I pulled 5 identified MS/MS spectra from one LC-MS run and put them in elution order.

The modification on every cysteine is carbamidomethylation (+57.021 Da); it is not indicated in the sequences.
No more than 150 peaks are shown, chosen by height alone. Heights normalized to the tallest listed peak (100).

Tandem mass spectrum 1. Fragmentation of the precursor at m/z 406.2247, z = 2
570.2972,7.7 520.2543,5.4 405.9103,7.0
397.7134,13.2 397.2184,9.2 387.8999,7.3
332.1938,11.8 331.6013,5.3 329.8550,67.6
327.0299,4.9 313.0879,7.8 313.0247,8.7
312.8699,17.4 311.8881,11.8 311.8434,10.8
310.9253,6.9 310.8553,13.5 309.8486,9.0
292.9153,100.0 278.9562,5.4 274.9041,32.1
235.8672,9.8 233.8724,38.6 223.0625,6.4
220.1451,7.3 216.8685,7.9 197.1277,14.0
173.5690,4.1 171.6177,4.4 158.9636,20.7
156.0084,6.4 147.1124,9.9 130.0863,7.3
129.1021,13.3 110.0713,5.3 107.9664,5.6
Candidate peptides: {"QLTHGQK": 0.85}
Ions assigned: 129.1021 y1-H2O, 397.7134 precursor-NH3^2+, 332.1938 y3, 147.1124 y1, 397.2184 precursor-H2O^2+, 570.2972 y5, 130.0863 y1-NH3, 520.2543 b5-NH3, 110.0713 immonium H

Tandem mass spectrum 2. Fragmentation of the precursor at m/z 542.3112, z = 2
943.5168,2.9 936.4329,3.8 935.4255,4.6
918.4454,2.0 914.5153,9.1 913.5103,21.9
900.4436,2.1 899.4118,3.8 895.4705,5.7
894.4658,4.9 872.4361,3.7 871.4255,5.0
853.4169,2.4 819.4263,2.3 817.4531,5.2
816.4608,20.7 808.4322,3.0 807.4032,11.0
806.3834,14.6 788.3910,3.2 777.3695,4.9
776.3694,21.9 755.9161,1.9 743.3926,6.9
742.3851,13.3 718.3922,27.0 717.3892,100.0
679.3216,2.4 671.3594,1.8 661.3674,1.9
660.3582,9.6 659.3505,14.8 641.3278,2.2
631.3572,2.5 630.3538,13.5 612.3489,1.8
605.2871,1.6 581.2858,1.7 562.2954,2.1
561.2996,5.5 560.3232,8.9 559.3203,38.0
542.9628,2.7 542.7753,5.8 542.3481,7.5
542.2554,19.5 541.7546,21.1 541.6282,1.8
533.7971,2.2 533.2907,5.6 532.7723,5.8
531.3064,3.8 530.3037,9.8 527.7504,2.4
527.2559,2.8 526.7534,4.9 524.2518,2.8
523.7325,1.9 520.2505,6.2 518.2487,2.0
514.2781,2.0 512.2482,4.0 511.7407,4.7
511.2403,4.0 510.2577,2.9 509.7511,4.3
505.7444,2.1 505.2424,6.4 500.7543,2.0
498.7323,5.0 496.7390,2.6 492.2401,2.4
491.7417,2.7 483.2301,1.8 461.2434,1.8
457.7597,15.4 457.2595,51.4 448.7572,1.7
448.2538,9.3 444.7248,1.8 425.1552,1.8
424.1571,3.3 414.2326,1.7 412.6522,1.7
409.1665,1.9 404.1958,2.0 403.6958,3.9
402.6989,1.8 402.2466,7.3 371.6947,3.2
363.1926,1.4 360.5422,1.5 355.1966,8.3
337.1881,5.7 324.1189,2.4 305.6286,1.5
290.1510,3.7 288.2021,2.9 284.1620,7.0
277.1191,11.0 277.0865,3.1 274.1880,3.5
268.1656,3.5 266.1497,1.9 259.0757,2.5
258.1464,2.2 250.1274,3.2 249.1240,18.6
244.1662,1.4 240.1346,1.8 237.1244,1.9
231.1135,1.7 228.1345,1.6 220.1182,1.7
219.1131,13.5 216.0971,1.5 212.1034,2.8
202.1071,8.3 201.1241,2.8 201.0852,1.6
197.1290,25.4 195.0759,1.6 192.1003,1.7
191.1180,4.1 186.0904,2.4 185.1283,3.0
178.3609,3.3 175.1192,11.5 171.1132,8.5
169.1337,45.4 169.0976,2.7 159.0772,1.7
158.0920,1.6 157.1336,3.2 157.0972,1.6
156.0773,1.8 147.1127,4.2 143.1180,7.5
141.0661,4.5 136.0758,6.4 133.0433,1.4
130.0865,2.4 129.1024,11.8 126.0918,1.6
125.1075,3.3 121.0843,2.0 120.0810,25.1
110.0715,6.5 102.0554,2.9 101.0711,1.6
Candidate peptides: {"VAPVSAPVTSR": 0.99}
Ions assigned: 717.3892 y7, 457.2595 y9^2+, 559.3203 y5, 718.3922 y7 isotope, 913.5103 y9, 816.4608 y8, 457.7597 y9^2+ isotope, 630.3538 y6, 175.1192 y1, 448.2538 y9-H2O^2+, 914.5153 y9 isotope, 560.3232 y5 isotope, 171.1132 b2, 355.1966 internal APVS, 143.1180 a2, 284.1620 internal PVS, 268.1656 b3, 631.3572 y6 isotope, 258.1464 internal VSA, 266.1497 internal PVS-H2O, 240.1346 internal VSA-H2O, 612.3489 y6-H2O, 448.7572 y9-H2O^2+ isotope, 158.0920 y1-NH3

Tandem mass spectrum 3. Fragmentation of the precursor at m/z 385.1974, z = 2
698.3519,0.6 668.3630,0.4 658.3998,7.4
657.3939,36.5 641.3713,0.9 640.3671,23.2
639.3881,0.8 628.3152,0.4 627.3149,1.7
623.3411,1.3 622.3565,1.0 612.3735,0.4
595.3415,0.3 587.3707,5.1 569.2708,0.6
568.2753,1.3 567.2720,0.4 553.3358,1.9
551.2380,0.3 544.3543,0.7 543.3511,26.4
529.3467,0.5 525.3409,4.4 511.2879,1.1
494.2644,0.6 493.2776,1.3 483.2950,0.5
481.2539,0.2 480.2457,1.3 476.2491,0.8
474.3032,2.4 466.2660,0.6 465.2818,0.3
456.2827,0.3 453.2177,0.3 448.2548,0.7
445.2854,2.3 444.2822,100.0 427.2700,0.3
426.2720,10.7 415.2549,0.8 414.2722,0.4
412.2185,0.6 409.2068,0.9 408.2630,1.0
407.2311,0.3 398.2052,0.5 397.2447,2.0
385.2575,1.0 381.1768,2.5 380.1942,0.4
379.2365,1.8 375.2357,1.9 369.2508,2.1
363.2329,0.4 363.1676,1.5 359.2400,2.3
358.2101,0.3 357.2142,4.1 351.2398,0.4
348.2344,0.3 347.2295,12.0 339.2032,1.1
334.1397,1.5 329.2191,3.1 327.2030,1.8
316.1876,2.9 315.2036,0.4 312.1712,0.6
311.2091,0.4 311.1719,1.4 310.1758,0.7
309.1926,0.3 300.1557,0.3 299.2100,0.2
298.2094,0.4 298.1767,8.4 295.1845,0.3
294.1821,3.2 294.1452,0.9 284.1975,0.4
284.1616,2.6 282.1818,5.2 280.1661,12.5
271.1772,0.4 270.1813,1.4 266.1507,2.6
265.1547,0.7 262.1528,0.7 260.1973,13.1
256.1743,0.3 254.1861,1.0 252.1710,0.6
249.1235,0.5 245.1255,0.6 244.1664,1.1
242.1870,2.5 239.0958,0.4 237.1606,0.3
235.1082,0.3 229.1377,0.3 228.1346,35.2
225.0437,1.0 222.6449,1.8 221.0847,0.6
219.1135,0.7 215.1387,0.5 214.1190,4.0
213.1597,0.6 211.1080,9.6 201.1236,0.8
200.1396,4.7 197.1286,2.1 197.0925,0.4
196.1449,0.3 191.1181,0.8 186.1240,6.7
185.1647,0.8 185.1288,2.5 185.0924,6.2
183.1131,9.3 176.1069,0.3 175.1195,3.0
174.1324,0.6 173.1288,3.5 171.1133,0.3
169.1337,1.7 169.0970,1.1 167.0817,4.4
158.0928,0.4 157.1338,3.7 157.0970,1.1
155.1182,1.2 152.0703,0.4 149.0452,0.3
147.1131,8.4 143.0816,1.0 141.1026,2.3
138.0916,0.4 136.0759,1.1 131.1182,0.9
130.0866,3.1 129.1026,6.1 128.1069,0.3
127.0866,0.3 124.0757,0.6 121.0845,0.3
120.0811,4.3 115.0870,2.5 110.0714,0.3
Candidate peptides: {"AAFADFK": 0.90}
Ions assigned: 147.1131 y1, 129.1026 y1-H2O, 120.0811 immonium F, 294.1821 y2, 130.0866 y1-NH3, 115.0870 a2, 627.3149 y5, 480.2457 y4, 143.0816 b2, 409.2068 y3, 262.1528 a3, 698.3519 y6, 628.3152 y5 isotope, 121.0845 immonium F isotope, 295.1845 y2 isotope
Apparently also in the isolation window: INVPSLK/2 at m/z 385.74, with 228.1346 b2, 260.1973 y2, 327.2030 b3, 347.2295 y3, 444.2822 y4, 511.2879 b5, 543.3511 y5, 657.3939 y6

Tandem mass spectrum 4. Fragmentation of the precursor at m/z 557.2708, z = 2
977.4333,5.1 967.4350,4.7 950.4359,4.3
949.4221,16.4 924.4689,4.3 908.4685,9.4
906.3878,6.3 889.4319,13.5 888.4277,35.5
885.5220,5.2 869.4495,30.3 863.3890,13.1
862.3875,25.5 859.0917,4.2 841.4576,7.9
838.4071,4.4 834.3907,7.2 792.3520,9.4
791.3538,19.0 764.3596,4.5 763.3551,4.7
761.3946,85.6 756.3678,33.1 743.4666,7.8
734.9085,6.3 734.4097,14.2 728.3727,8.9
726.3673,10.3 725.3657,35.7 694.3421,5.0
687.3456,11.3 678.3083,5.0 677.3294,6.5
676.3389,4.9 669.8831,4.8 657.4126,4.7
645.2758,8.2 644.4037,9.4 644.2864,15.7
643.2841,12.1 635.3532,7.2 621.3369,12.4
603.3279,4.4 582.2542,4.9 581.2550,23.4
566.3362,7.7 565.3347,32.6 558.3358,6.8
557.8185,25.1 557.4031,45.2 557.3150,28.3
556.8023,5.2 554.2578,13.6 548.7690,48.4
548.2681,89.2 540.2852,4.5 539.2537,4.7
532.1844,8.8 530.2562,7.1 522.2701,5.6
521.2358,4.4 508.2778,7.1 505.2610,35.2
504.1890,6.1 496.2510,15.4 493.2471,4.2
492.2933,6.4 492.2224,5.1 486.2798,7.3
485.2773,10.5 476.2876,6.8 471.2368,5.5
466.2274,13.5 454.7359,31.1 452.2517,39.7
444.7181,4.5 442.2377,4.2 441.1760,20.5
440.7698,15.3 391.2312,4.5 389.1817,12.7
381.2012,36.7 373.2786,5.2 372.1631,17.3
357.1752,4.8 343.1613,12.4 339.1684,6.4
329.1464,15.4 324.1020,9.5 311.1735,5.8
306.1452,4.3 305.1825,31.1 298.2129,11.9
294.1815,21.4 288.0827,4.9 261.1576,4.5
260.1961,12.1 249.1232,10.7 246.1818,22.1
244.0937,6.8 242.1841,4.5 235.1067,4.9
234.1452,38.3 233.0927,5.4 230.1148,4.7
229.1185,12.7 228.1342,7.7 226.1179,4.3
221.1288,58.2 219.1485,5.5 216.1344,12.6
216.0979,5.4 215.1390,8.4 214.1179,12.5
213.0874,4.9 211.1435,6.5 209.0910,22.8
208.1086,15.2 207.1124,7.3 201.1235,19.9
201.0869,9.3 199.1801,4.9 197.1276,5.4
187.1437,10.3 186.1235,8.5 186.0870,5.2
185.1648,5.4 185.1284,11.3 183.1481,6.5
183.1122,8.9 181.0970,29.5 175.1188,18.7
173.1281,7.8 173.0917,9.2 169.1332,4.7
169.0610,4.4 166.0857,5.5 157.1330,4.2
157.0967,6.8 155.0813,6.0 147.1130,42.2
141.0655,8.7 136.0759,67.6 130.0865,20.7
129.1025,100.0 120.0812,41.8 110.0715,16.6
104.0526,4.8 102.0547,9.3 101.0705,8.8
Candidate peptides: {"QPYCLFASK": 0.90}
Ions assigned: 129.1025 y1-H2O, 548.2681 precursor-H2O^2+, 136.0759 immonium Y, 548.7690 precursor-H2O^2+ isotope, 147.1130 y1, 120.0812 immonium F, 452.2517 y4, 234.1452 y2, 725.3657 y6, 888.4277 y7, 565.3347 y5, 305.1825 y3, 862.3875 b7-H2O, 209.0910 b2-NH3, 130.0865 y1-NH3, 791.3538 b6-H2O, 949.4221 b8-H2O, 644.2864 b5-H2O, 208.1086 b2-H2O, 889.4319 y7 isotope, 863.3890 b7-H2O isotope, 389.1817 b3, 216.1344 y2-H2O, 726.3673 y6 isotope, 792.3520 b6-H2O isotope, 101.0705 a1, 532.1844 b4-NH3, 645.2758 b5-NH3, 566.3362 y5 isotope, 967.4350 b8, 444.7181 y7^2+, 226.1179 b2, 306.1452 internal FAS, 493.2471 y8^2+

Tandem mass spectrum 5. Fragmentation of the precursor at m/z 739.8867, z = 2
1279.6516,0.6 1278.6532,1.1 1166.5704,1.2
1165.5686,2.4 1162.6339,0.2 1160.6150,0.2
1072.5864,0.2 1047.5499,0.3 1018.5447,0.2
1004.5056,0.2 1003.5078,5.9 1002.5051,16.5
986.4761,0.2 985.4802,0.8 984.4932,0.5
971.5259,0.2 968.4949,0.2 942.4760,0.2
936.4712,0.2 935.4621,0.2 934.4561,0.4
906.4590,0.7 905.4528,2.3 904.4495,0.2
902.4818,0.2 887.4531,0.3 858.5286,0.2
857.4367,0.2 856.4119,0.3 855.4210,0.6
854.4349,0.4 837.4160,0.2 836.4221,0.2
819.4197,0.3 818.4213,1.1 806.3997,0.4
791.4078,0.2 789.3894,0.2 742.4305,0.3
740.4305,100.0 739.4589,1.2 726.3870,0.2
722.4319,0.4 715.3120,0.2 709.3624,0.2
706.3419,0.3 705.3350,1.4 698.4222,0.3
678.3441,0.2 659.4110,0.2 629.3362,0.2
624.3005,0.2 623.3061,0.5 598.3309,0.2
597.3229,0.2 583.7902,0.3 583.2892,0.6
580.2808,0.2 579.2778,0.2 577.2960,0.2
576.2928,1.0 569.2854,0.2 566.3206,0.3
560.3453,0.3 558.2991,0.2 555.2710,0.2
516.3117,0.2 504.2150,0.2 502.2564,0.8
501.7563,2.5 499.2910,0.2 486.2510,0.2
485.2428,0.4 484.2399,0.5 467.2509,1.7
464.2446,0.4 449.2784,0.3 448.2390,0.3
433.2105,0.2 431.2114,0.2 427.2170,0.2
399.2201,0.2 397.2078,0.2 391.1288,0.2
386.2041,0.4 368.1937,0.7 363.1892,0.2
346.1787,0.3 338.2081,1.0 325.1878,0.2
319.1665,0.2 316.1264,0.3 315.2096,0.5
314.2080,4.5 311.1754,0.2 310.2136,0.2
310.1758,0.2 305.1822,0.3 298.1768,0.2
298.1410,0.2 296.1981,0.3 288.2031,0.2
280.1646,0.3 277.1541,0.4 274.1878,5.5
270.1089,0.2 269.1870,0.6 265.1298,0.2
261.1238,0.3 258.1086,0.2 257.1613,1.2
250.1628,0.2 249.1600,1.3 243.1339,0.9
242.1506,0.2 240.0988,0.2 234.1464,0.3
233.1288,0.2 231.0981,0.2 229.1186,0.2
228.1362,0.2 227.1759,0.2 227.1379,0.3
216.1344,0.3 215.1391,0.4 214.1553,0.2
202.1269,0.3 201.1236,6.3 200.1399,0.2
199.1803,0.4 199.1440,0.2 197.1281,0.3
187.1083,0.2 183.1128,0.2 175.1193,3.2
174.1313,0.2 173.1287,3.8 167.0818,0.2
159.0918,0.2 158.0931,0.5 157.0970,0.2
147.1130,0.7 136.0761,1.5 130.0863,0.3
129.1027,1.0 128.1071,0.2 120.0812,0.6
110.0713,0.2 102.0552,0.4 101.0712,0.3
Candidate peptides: {"SILYPSIEQCIR": 0.99}
Ions assigned: 1002.5051 y8, 201.1236 b2, 1003.5078 y8 isotope, 314.2080 b3, 173.1287 a2, 175.1193 y1, 501.7563 y8^2+, 1165.5686 y9, 905.4528 y7, 136.0761 immonium Y, 705.3350 y5, 249.1600 internal LY-CO, 1166.5704 y9 isotope, 818.4213 y6, 1278.6532 y10, 576.2928 y4, 243.1339 internal IE, 502.2564 y8^2+ isotope, 985.4802 y8-NH3, 906.4590 y7 isotope, 583.2892 y9^2+, 1279.6516 y10 isotope, 158.0931 y1-NH3, 315.2096 b3 isotope, 984.4932 y8-H2O, 277.1541 internal LY, 215.1391 internal IE-CO, 199.1803 internal IL-CO, 102.0552 immonium E, 202.1269 b2 isotope, 583.7902 y9^2+ isotope, 706.3419 y5 isotope, 448.2390 y3, 101.0712 immonium Q, 819.4197 y6 isotope, 280.1646 internal PSI-H2O, 261.1238 internal YP, 296.1981 b3-H2O, 233.1288 internal YP-CO, 577.2960 y4 isotope, 258.1086 internal EQ, 986.4761 y8-NH3 isotope, 240.0988 internal EQ-H2O, 431.2114 y3-NH3, 288.2031 y2, 427.2170 internal PSIE, 183.1128 b2-H2O, 174.1313 a2 isotope, 298.1768 internal PSI, 250.1628 internal LY-CO isotope, 227.1759 internal IL, 1004.5056 y8 2nd isotope, 715.3120 internal PSIEQC
Apparently also in the isolation window: WELLQQVDTSTR/2 at m/z 738.38, with 464.2446 y4, 579.2778 y5, 678.3441 y6, 806.3997 y7, 934.4561 y8, 1047.5499 y9

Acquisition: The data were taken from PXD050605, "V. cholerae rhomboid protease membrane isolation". The sample comes from Vibrio cholerae O1 biovar El Tor str. N16961. Cleaved with trypsin. Analysis was carried out on Orbitrap Fusion Lumos.